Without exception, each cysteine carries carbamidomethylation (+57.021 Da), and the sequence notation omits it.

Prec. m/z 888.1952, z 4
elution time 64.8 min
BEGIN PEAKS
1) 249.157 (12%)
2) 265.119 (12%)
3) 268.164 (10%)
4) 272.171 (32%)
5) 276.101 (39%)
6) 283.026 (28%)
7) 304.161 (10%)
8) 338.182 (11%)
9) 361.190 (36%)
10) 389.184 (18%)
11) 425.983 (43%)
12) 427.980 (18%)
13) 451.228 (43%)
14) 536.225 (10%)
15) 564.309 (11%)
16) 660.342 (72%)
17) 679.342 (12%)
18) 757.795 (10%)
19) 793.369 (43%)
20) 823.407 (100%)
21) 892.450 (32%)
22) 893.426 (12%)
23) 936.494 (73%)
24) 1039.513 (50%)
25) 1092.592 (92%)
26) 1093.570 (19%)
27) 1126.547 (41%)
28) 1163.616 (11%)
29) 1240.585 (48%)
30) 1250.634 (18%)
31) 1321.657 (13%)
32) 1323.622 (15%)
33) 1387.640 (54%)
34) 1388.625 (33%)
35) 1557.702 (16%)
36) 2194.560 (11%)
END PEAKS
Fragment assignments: {"y2 +PR": 272.17, "y5 +PYQ": 660.34, "y6 +Y": 823.41, "y7 +I": 936.49, "y9 +GV": 1092.59, "y10 +A": 1163.62, "y11 +S": 1250.63, "b2 +TY": 265.12, "b14-18": 1557.70}
Best hit: TYDQGFVYYRPAGGGVGAGAAAVASAGVIYPYQPR
Reliability: 60%
Lower-ranked matches: anything else 40%
Observed mass: 3548.752 Da

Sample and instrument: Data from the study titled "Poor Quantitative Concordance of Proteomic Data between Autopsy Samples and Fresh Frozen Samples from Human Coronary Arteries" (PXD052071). Source species: Homo sapiens. Conditions of this sample: material: left anterior descending coronary artery, proximal segment. Digestion protease: trypsin. Fragmentation: HCD; instrument: Q Exactive HF.